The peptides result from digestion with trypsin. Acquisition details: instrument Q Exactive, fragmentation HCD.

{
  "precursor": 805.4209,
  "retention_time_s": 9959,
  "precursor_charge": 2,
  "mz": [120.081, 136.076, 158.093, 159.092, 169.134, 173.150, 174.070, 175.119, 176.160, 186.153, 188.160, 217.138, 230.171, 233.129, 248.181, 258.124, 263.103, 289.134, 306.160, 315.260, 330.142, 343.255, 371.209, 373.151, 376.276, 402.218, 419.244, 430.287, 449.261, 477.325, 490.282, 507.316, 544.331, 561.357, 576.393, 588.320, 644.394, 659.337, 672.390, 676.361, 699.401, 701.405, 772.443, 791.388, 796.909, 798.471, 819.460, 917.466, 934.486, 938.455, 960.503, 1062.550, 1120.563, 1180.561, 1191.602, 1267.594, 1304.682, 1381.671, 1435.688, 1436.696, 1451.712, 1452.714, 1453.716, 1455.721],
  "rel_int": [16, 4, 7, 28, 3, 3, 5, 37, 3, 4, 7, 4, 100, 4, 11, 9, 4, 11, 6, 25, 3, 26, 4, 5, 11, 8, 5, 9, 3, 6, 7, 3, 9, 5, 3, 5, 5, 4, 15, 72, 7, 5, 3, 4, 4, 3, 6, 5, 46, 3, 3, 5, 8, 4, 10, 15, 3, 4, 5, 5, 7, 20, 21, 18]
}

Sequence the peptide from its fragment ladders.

For the precursor at m/z 805.4209 in charge state 2+, the neutral mass is 1608.827 Da.

y-ion ladder, read starting at the C-terminus, from H2O plus a proton (19.018):
y1 175.119: +156.101 = R
y2 306.160: +131.041 = M
y3 419.244: +113.084 = L/I
y4 490.282: +71.038 = A
y5 676.361: +186.079 = W
y6 791.388: +115.027 = D
y7 938.455: +147.067 = F
y9 1180.561: +242.106 = a gap that could be N + Q
y10 1267.594: +87.033 = S
MH+ - last y ion: 342.24 = L/I with the terminal +229.16

The b series is read from the N-terminus and starts from a proton (1.007):
b1 343.255: +342.248 = L/I with the terminal +229.16
b2 430.287: +87.032 = S
b3 544.331: +114.044 = N
b4 672.390: +128.059 = Q
b5 819.460: +147.070 = F
b6 934.486: +115.026 = D
b7 1120.563: +186.077 = W
b8 1191.602: +71.039 = A
b9 1304.682: +113.080 = L/I
Taking water and the last b ion from MH+ leaves 287.14 = a gap that could be M + R, or T + W

The peptide matched here is (+229.16)-ISNQFDWALMR; its mass is calculated as 1608.829 Da. Note that the steps do not separate L from I.

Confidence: firm
Fragment matches: 230.171 = whole tag; 676.361 = y5; 934.486 = b6; 175.119 = y1; 159.092 = W immonium; 343.255 = b1; 315.260 = a1; 120.081 = F immonium; 1267.594 = y10; 672.390 = b4; 289.134 = y2-17; 1191.602 = b8; 430.287 = b2; 258.124 = int WA; 544.331 = b3; 1120.563 = b7; 402.218 = y3-17; 158.093 = y1-17; 490.282 = y4; 819.460 = b5; 306.160 = y2; 917.466 = b6-17; 373.151 = int DWA; 419.244 = y3; 644.394 = a4; 371.209 = int WAL; 796.909 = parent-17^2; 1180.561 = y9; 659.337 = y5-17; 263.103 = int FD; 791.388 = y6; 330.142 = int SNQ; 1304.682 = b9; 938.455 = y7